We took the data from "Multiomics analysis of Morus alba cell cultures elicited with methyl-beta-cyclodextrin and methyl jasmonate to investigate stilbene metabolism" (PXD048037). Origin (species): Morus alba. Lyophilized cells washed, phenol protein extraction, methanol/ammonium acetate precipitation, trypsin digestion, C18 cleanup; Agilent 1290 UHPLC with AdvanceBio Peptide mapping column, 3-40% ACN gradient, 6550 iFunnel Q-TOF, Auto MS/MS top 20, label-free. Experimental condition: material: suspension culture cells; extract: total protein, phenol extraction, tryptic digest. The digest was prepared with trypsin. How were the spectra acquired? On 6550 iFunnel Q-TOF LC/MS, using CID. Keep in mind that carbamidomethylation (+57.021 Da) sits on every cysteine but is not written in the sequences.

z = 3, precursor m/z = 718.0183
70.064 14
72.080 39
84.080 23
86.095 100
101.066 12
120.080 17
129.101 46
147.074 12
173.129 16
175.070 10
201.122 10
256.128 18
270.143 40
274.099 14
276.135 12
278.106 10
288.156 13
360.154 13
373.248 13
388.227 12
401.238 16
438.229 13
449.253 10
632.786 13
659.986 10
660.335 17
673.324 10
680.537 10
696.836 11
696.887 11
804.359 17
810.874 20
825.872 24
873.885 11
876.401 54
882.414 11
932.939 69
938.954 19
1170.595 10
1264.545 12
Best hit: SSILMDIKPWDDETDMKK, 90%
PTMs: none
Chemical formula: C93H150N22O32S2
Calculated mass: 2151.0228 Da
Intensity explained: 60%
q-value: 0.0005
From protein: Elongation factor 1-beta 1 (L484_022530, W9R533)
Residues: 134-151
Residues the ladder does not order: D6-I7, P9-D15, M16-K18
Identified fragments: 1264.545 -> y10+; 632.786 -> y10++; 696.836 -> y11++; 810.874 -> y13++; 876.401 -> y14++; 932.939 -> y15++; 175.070 -> b2+; 288.156 -> b3+; 401.238 -> b4+; 873.885 -> b15++; 129.101 -> y1-H2O+; 270.143 -> b3-H2O+; 147.074 -> a2+; 173.129 -> int SI-CO; 201.122 -> int SI; 70.064 -> imm(P); 84.080 -> imm(K-NH3); 86.095 -> imm(L/I)